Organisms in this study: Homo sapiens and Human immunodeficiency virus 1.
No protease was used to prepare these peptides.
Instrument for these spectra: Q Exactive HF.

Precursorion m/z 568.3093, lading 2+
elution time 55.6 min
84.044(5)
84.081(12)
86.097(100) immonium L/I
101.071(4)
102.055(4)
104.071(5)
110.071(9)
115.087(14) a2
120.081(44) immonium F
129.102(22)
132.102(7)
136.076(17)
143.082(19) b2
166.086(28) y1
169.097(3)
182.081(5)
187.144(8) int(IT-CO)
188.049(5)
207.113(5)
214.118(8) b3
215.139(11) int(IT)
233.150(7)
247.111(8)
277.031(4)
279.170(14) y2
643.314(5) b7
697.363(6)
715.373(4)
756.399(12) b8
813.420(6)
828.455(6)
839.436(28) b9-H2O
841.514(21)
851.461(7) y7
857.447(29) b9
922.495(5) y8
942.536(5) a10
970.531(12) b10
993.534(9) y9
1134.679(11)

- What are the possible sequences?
  AAAASRDITLF
Confidence: firm
Also possible: nothing close